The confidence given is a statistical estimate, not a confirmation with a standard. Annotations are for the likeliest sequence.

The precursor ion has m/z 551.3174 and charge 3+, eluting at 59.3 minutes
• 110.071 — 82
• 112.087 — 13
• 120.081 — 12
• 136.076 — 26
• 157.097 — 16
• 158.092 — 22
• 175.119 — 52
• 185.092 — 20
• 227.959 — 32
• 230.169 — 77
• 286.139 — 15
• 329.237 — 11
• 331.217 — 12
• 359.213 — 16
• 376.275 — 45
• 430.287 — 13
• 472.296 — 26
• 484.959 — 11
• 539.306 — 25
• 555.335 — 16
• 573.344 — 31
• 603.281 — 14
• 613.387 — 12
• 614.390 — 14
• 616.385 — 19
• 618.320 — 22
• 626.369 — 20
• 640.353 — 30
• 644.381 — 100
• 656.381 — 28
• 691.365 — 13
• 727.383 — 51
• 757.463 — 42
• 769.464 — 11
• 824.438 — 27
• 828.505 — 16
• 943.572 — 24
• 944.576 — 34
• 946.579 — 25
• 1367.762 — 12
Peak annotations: internal-PS-CO 157.097, internal-PS 185.092, cleaved tag 230.169, internal-PST 286.139, a_1 331.217, b_1 359.213, y_1 376.275, b_2 472.296, y_2 539.306, b_3-H2O 555.335, b_3 573.344, a_4 616.385, b_4-H2O 626.369, y_3 640.353, b_4 644.381, y_4 727.383, b_5 757.463, y_5 824.438, b_6 828.505
First choice: (+229.16)-EITALAPSTM(+31.99)K(+229.16)
Assignment confidence: fairly confident
Next best: none close
Mods: a TMT 6/10/11-plex tag on the N-terminus, dioxidation on M10 and a TMT 6/10/11-plex tag on K11
Molecular formula: C66[13C]8H128N14[15N]2O23S
Calculated monoisotopic mass: 1650.9268 Da
Bond coverage: 10 of 10

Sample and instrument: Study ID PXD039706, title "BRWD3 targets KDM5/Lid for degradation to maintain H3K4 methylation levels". Species of origin: Drosophila melanogaster. Conditions of this sample: material: embryos; time: 18-24 h after egg laying; extract: anti-HA immunoprecipitation; mixed conditions: BRWD3-HA IP and Oregon-R control IP, 3 replicates each. The proteins had been digested by trypsin. Measured on Orbitrap Fusion (HCD).